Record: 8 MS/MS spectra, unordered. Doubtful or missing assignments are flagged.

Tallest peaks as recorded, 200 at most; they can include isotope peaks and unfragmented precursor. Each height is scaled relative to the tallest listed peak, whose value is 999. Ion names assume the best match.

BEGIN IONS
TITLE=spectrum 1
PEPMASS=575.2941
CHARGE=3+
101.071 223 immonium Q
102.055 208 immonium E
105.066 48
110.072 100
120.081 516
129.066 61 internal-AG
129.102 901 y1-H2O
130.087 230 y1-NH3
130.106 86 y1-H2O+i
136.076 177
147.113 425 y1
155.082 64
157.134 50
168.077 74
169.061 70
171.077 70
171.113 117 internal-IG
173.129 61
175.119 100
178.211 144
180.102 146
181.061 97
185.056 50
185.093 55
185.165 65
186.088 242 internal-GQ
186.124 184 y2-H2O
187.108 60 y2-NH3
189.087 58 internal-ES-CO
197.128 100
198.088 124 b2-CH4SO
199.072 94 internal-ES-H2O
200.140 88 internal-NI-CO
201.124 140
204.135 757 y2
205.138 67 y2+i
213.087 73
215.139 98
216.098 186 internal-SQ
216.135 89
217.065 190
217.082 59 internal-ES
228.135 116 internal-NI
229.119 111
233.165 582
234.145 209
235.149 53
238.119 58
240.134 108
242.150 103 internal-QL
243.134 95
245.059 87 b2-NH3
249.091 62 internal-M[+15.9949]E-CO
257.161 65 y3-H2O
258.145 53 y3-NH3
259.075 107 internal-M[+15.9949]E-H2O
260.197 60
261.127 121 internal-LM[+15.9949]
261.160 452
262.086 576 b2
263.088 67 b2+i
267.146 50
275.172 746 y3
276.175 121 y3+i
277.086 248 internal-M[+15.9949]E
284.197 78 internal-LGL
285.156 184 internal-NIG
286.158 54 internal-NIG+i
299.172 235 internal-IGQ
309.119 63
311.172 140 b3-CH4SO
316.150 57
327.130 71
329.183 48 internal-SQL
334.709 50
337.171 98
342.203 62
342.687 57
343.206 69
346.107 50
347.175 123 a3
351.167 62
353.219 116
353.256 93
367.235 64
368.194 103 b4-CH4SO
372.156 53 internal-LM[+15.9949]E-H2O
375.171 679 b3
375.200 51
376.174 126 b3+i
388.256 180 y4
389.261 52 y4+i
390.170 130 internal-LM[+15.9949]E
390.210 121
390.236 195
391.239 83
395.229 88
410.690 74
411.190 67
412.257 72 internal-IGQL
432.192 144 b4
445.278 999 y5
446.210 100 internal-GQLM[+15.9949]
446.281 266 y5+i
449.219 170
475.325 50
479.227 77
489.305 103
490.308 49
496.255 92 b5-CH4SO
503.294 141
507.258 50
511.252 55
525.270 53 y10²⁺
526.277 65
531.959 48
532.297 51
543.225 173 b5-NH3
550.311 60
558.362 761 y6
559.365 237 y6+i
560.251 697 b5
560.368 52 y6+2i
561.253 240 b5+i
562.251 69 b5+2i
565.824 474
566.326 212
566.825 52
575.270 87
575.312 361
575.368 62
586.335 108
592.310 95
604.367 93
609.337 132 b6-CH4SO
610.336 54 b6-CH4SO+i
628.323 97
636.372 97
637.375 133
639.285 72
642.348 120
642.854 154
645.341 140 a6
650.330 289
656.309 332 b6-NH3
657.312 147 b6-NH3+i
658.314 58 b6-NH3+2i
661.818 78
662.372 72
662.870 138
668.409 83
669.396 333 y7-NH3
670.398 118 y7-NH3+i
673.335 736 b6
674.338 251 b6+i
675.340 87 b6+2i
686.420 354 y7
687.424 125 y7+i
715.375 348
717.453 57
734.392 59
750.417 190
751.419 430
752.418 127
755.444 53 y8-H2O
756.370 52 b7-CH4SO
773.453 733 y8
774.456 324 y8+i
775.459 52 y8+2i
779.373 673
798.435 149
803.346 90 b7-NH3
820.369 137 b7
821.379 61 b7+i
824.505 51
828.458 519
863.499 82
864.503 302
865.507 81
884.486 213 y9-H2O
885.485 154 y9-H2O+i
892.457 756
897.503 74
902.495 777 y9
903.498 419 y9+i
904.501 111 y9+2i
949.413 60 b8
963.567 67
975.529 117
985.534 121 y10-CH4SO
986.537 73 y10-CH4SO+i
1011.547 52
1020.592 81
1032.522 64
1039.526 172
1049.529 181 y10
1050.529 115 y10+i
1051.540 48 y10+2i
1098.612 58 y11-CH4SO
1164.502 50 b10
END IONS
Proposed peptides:
1. M[+15.9949]NIGQLM[+15.9949]ESQLGLAGK isolated at M+2 - 0.99
Elemental formula: C71H124N20O25S2; Bonds covered: 14 of 15

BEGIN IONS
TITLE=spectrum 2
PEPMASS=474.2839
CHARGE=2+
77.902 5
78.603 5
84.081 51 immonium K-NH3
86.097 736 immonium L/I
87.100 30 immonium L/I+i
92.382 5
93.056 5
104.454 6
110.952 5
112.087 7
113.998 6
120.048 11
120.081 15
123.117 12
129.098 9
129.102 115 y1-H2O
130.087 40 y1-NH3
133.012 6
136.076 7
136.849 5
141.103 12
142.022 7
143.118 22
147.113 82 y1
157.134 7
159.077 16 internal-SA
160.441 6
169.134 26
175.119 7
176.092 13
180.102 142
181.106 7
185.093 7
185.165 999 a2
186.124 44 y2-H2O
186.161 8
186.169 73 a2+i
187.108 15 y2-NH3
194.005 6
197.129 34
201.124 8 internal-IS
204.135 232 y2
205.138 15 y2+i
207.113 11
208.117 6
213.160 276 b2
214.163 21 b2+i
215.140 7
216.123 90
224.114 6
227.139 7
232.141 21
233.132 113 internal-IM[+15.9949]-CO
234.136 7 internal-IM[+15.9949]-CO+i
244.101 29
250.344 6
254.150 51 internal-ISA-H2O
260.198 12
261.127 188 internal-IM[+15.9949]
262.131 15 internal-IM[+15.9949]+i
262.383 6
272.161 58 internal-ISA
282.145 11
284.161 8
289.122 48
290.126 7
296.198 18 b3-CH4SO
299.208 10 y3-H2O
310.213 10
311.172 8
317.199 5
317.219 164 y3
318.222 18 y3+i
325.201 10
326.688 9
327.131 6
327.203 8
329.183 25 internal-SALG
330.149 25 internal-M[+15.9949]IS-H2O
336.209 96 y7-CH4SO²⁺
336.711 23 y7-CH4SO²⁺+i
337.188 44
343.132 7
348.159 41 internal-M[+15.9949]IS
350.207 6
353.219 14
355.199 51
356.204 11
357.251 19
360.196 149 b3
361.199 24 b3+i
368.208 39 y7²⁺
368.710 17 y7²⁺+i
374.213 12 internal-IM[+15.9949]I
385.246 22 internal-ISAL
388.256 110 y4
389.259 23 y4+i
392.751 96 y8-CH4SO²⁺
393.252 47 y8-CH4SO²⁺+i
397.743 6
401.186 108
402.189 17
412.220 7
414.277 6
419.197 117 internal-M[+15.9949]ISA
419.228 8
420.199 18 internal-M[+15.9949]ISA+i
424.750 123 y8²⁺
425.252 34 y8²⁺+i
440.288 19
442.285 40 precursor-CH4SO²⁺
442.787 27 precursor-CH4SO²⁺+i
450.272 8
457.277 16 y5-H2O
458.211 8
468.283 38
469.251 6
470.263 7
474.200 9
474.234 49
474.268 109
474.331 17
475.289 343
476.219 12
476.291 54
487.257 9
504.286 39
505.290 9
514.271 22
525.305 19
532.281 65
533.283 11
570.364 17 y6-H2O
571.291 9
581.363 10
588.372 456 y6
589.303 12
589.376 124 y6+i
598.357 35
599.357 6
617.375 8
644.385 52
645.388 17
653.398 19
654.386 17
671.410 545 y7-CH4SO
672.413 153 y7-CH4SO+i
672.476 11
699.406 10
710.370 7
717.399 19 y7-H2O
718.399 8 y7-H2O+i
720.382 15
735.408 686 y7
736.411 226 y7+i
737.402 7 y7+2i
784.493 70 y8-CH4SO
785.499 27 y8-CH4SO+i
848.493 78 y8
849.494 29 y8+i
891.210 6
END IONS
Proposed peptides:
1. VIM[+15.9949]ISALGK - 0.99
Elemental formula: C42H78N10O12S; Error: +1.2 ppm; Bonds covered: 7 of 8

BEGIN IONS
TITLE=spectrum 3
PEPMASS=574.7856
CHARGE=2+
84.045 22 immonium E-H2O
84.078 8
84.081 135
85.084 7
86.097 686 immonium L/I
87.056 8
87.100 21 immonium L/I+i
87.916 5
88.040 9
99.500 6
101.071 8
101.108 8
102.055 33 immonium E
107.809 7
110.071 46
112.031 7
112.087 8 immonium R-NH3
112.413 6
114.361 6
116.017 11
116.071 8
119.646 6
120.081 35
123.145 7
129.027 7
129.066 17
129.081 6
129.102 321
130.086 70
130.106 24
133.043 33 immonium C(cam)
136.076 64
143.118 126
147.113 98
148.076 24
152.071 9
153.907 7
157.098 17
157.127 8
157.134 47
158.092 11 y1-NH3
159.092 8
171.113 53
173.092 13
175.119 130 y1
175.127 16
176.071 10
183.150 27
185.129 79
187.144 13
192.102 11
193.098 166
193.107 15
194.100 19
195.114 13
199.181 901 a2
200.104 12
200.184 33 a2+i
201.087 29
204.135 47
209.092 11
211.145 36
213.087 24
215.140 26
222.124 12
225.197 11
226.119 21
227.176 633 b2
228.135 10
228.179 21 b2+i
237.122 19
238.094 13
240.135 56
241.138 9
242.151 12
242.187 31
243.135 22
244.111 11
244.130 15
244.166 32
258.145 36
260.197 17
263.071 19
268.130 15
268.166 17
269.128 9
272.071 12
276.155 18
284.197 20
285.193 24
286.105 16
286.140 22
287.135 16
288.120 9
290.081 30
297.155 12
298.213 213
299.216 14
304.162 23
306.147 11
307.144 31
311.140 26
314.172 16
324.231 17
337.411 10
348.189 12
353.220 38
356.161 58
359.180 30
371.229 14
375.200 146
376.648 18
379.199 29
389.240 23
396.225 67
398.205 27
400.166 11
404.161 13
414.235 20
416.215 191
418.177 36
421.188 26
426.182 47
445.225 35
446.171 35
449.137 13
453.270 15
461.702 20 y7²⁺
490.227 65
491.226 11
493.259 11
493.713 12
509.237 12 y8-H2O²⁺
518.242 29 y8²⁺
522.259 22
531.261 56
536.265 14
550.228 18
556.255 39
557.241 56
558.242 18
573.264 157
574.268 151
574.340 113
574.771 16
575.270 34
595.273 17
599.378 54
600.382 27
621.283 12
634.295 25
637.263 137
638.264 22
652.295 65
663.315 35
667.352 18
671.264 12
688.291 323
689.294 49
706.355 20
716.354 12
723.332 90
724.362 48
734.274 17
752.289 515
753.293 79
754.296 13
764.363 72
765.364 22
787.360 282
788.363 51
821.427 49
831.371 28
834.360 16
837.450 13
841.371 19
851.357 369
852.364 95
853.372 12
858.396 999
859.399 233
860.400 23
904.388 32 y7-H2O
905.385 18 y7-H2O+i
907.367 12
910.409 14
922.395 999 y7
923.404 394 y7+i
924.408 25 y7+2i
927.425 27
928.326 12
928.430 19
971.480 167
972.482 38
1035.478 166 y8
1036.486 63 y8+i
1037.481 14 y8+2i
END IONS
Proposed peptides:
1. LISEC[+57.0215]EELR - 0.95
Elemental formula: C47H81N13O18S; Error: +2.0 ppm; Bonds covered: 3 of 8

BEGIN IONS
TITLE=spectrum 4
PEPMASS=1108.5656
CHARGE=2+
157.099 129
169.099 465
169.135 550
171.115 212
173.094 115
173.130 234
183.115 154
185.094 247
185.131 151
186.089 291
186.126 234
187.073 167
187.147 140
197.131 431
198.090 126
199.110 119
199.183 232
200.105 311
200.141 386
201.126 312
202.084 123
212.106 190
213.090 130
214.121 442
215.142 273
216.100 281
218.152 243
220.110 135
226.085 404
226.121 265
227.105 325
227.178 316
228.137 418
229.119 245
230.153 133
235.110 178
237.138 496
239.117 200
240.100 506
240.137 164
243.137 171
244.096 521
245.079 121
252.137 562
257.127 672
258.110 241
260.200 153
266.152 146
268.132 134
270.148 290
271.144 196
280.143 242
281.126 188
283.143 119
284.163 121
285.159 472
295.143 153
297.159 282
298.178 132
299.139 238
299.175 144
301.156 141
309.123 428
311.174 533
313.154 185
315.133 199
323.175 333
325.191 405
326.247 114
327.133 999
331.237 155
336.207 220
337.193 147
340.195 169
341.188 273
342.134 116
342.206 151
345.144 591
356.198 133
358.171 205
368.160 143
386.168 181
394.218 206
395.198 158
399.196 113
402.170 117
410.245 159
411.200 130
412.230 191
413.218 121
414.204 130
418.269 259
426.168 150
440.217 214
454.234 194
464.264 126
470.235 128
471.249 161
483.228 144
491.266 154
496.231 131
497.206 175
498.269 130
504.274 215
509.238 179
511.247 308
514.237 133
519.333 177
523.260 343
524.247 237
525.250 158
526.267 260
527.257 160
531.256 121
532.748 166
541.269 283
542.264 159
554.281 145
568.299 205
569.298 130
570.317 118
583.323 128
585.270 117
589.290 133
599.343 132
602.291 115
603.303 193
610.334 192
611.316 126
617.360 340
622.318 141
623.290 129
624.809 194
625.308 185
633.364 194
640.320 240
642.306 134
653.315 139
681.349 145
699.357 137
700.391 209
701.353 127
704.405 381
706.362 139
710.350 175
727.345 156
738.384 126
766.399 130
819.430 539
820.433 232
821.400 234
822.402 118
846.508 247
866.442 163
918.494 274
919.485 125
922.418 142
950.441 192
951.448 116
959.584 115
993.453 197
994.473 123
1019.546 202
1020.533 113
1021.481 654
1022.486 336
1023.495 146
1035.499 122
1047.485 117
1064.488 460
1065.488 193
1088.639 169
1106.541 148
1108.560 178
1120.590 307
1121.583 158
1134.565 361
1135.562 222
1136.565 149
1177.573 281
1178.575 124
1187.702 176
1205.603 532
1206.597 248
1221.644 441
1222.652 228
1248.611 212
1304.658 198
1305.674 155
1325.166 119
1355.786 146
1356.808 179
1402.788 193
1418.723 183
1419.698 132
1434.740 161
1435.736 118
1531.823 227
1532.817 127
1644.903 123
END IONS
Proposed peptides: no reliable match

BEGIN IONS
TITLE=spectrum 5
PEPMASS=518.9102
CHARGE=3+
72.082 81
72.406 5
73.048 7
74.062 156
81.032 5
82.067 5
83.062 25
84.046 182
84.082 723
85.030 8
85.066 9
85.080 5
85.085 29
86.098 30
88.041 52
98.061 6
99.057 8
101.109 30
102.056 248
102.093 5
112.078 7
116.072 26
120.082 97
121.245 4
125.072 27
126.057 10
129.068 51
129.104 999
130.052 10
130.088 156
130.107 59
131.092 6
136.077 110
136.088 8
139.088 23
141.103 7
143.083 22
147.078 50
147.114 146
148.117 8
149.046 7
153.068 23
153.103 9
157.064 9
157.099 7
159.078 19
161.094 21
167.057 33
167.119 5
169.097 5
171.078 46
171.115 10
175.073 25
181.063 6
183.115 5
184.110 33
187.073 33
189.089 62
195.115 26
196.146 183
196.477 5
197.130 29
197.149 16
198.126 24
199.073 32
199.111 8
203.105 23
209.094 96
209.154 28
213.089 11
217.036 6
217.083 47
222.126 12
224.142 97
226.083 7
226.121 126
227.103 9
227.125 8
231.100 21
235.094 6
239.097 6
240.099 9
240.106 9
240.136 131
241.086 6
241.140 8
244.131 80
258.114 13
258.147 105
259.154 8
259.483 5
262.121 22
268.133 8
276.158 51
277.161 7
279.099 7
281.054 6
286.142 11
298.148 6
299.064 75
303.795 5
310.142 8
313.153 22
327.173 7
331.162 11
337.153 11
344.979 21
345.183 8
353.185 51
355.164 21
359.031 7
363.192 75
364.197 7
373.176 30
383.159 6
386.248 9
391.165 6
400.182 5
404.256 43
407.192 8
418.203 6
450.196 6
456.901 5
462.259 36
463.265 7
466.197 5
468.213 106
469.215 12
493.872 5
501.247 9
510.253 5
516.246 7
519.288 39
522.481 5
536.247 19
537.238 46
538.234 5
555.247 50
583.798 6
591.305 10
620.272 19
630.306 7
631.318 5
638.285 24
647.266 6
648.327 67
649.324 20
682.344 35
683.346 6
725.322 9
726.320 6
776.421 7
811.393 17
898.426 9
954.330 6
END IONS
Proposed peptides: no reliable match

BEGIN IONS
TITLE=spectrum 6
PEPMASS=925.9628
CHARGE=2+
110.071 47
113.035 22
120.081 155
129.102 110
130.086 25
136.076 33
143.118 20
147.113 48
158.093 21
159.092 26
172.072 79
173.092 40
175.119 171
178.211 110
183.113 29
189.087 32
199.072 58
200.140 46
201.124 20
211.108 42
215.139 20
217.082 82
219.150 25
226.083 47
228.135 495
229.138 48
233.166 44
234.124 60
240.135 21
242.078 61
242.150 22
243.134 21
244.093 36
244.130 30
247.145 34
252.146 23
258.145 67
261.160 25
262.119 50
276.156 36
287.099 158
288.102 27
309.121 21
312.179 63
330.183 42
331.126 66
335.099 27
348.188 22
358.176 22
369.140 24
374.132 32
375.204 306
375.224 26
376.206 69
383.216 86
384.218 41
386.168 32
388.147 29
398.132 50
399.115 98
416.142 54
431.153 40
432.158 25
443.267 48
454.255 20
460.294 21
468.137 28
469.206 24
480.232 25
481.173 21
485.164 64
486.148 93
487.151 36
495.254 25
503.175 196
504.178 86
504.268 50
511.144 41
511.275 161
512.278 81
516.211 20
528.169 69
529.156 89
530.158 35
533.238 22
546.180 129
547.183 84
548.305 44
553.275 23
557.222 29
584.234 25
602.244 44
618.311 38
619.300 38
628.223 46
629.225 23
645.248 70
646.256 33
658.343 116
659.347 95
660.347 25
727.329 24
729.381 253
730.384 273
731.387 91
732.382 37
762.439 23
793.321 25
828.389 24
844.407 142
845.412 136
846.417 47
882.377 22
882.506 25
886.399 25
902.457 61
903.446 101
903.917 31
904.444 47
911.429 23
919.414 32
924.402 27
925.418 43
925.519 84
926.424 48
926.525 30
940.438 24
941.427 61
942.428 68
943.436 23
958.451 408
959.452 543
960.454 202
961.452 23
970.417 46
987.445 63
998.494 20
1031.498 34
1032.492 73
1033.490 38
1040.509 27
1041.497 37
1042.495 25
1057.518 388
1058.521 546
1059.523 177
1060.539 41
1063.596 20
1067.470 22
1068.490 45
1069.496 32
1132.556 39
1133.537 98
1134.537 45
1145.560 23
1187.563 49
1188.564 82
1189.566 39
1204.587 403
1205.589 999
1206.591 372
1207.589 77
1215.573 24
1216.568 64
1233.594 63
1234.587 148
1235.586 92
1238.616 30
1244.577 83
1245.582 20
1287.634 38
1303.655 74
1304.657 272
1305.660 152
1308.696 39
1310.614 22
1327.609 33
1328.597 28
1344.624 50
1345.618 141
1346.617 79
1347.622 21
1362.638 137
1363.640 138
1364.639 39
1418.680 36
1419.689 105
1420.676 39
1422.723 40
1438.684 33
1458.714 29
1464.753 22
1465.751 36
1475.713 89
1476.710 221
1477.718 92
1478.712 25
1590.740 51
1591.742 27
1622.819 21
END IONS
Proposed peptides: no reliable match

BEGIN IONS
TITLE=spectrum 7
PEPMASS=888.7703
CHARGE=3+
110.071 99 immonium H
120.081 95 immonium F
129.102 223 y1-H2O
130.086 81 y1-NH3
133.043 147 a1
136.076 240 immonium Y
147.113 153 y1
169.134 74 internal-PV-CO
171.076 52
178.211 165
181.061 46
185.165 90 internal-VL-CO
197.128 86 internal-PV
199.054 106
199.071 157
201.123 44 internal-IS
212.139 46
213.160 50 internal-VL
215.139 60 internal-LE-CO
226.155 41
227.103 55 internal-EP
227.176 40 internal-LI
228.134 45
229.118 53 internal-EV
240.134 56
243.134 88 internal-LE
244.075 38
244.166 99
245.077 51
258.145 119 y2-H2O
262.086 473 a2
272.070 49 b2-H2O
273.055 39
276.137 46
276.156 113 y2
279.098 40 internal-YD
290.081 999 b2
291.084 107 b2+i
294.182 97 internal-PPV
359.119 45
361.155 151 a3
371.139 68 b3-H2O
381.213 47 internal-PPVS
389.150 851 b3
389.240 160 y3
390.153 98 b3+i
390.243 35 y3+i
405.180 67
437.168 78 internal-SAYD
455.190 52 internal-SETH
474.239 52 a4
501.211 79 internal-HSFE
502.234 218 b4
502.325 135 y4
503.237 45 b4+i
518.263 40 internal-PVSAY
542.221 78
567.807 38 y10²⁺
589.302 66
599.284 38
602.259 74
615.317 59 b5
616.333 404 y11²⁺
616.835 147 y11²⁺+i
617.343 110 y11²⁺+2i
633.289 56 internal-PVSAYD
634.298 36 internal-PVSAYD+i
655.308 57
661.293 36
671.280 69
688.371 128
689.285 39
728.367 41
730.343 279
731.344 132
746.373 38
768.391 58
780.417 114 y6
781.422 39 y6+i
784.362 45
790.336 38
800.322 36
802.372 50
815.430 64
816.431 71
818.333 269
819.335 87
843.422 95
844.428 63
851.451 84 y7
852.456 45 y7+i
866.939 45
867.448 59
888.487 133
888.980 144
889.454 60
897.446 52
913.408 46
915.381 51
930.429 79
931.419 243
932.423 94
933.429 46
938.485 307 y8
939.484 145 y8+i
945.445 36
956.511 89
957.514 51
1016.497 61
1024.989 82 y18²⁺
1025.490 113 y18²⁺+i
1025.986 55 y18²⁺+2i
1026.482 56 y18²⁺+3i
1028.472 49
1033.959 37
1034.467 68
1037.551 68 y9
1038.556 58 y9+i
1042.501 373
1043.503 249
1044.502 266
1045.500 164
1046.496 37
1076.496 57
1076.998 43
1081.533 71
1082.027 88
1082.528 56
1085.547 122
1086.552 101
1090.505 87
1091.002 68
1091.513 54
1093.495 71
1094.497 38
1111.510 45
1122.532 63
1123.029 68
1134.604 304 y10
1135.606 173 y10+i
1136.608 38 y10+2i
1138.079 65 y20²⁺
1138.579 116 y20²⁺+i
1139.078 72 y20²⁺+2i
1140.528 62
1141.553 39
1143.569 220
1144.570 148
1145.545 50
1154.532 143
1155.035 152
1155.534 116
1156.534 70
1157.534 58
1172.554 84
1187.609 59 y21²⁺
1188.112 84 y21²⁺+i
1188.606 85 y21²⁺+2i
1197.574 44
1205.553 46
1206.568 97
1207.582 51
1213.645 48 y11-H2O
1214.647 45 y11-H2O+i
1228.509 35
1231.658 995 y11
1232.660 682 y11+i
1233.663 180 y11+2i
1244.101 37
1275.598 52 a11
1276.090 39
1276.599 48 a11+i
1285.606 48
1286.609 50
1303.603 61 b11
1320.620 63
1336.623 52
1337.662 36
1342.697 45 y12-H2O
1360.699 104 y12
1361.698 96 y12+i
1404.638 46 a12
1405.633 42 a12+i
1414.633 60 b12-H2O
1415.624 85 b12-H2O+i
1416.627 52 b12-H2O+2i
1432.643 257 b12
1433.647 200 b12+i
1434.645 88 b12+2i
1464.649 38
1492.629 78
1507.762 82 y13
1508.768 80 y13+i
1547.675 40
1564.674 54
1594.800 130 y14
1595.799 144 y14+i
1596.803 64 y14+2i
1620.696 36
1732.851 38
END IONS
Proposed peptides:
1. C[+57.0215]EVLISETHSFEPPVSAYDILEK isolated at M+1 - 0.99
Elemental formula: C119H183N27O40S; Bonds covered: 17 of 22

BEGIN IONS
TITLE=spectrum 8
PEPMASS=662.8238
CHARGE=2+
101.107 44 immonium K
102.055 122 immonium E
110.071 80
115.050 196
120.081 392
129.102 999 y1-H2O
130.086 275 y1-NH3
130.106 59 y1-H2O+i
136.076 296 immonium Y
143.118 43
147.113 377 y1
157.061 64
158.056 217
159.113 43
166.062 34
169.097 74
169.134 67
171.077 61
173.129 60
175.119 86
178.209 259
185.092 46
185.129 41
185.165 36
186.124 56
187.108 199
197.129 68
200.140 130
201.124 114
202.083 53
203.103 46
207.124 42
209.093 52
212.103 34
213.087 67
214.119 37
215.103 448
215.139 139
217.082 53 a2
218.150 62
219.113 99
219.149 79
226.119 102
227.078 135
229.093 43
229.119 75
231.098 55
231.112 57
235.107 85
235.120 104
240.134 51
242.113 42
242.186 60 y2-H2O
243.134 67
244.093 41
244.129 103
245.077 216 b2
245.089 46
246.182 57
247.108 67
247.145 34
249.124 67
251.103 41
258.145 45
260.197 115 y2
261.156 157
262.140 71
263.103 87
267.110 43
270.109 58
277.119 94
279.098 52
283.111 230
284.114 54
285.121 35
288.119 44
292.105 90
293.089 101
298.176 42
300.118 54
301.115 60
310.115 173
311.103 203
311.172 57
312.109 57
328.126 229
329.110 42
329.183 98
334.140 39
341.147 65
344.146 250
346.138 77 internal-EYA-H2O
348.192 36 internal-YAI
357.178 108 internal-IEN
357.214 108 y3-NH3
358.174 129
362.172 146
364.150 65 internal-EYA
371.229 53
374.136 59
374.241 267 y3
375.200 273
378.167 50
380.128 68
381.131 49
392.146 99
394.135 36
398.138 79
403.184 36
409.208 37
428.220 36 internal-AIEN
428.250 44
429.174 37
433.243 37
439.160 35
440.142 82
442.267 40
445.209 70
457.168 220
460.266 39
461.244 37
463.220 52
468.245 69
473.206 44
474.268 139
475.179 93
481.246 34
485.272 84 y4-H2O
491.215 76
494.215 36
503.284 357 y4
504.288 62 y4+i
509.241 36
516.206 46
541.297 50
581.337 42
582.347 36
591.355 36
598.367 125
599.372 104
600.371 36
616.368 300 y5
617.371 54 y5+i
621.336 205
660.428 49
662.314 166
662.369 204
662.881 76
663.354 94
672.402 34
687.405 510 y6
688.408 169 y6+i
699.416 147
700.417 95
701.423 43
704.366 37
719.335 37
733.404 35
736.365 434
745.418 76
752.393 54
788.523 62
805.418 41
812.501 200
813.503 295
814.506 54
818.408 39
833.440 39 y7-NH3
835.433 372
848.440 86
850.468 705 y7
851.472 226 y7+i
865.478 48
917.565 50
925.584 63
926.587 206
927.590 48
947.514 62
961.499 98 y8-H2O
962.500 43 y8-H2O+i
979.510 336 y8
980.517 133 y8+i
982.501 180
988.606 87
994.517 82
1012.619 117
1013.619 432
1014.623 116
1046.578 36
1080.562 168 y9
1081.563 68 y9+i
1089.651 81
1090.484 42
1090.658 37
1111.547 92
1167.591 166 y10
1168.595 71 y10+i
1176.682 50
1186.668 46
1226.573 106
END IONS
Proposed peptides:
1. [+42.0106]-N[+0.9840]STEYAIENLK - 0.85
Elemental formula: C57H89N13O23; Error: +10.3 ppm; Bonds covered: 10 of 10

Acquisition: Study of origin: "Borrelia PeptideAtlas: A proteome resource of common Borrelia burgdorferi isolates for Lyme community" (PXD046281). This one is from Borreliella burgdorferi. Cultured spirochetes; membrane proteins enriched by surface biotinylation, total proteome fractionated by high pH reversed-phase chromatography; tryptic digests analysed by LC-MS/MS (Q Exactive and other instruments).